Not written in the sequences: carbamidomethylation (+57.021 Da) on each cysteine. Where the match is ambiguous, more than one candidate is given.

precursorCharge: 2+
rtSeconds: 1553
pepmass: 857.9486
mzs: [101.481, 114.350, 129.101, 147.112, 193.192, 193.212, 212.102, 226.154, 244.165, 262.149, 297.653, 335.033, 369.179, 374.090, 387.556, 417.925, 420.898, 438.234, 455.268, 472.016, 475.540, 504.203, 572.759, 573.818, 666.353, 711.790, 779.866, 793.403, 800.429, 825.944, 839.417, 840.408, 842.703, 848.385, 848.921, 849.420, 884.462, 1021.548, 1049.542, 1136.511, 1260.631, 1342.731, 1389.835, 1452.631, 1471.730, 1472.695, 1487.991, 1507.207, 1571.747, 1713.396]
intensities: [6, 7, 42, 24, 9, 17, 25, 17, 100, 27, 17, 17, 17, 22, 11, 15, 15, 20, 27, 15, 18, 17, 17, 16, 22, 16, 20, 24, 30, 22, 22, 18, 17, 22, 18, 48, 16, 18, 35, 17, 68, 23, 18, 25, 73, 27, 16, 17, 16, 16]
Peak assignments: 244.17 (y2), 1471.73 (b12), 1260.63 (b10), 849.42 (parent-NH3^2+), 129.10 (y1-H2O), 1049.54 (b8), 800.43 (y13^2+), 455.27 (y4), 212.10 (internal-PN), 147.11 (y1), 1342.73 (y11), 666.35 (y6), 839.42 (b6), 438.23 (y4-NH3), 1021.55 (a8), 226.15 (y2-H2O)
Interpretation: DKEFYRPIPNPNPK
Est. probability: 98%
Precursor mass error: -0.7 ppm

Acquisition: Conditions of this sample: run type: standard. Note that fragmentation was by HCD. These are synthetic peptides, not a digest.